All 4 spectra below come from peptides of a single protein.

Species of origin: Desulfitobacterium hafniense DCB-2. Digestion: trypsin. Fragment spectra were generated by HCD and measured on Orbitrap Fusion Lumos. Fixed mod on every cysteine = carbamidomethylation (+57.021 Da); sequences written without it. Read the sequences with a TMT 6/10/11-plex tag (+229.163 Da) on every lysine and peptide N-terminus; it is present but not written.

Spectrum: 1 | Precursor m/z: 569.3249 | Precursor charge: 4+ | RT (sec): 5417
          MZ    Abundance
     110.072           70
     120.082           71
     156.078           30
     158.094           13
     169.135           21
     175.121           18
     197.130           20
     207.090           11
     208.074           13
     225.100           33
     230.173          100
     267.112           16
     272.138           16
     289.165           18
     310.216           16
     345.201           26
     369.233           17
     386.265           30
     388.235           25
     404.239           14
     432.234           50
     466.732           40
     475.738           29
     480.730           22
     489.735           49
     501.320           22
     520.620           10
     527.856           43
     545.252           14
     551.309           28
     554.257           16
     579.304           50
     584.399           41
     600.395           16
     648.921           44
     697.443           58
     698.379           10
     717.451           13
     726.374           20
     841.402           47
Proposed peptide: DSFFN[Deamidated]HEIKPVIVGGR [firm, 99%]
Ions assigned: 175.121 y1; 289.165 y3; 388.235 y4; 501.320 y5; 600.395 y6; 697.443 y7; 527.856 y8++; 584.399 y9++; 648.921 y10++; 717.451 y11++; 345.201 b1; 432.234 b2; 579.304 b3; 726.374 b4; 841.402 b5; 489.735 b6++; 554.257 b7++; 158.094 y1-NH3; 272.138 y3-NH3; 480.730 b6-H2O++; 545.252 b7-H2O++; 404.239 a2; 551.309 a3; 698.379 a4; 169.135 int(PV-CO); 197.130 int(PV); 267.112 int(HE); 310.216 int(PVI); 110.072 Imm-H; 120.082 Imm-F; 230.173 whole tag

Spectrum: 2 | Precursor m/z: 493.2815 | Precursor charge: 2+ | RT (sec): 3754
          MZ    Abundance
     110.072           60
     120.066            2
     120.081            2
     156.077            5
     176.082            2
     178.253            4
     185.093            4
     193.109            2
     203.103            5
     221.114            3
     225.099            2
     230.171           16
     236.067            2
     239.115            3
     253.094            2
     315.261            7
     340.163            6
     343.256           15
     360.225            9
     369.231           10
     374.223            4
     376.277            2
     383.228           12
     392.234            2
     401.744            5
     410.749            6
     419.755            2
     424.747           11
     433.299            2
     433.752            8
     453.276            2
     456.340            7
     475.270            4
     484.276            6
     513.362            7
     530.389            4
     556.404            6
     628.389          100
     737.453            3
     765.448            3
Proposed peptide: IIGDHTT [firm, 98%]
Ions assigned: 120.066 y1; 221.114 y2; 343.256 b1; 456.340 b2; 513.362 b3; 628.389 b4; 765.448 b5; 383.228 b5++; 433.752 b6++; 203.103 y2-H2O; 340.163 y3-H2O; 374.223 b5-H2O++; 424.747 b6-H2O++; 315.261 a1; 737.453 a5; 484.276 precursor-H2O++; 225.099 int(DH-CO); 239.115 int(HT); 253.094 int(DH); 110.072 Imm-H; 230.171 whole tag

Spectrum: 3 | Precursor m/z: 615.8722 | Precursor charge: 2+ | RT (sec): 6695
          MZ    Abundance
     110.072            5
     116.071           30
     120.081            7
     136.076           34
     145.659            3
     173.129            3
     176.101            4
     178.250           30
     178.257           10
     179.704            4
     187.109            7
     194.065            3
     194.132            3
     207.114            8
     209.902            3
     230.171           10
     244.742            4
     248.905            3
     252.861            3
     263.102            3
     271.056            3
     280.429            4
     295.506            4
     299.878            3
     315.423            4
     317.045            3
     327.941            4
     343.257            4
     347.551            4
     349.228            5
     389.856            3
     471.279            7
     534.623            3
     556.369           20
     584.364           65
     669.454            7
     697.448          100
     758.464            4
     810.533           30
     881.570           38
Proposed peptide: GPSIIIAYAP [firm, 99%]
Ions assigned: 116.071 y1; 187.109 y2; 471.279 b3; 584.364 b4; 697.448 b5; 810.533 b6; 881.570 b7; 556.369 a4; 669.454 a5; 136.076 Imm-Y; 230.171 whole tag

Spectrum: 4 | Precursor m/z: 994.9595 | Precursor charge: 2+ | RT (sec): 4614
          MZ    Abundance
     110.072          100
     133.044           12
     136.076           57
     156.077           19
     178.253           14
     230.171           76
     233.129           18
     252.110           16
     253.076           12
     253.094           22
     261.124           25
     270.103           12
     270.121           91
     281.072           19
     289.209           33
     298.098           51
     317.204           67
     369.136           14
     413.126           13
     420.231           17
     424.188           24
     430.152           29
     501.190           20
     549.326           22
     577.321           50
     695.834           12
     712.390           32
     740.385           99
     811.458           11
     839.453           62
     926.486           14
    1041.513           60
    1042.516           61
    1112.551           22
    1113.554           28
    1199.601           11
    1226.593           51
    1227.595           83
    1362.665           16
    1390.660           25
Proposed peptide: SPYYVSDANYVACHN [firm, 99%]
Ions assigned: 270.121 y2; 430.152 y3; 501.190 y4; 317.204 b1; 577.321 b3; 740.385 b4; 839.453 b5; 926.486 b6; 1041.513 b7; 1112.551 b8; 1226.593 b9; 252.110 y2-H2O; 253.094 y2-NH3; 413.126 y3-NH3; 289.209 a1; 549.326 a3; 712.390 a4; 811.458 a5; 233.129 int(PY-CO); 261.124 int(PY); 270.103 int(CH-CO); 298.098 int(CH); 369.136 int(ACH); 424.188 int(PYY); 110.072 Imm-H; 133.044 Imm-C(cam); 136.076 Imm-Y; 230.171 whole tag; 1042.516 b7 iso1; 1113.554 b8 iso1

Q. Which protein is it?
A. Pyruvate:ferredoxin oxidoreductase (Dhaf_0054, B8FY18).

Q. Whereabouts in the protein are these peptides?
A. DSFFNHEIKPVIVGGR (345-360), IIGDHTT (438-444), SPYYVSDANYVACHN (475-489), GPSIIIAYAP (1065-1074).

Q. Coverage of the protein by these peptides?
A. 48 of 1176 residues, which is 4%.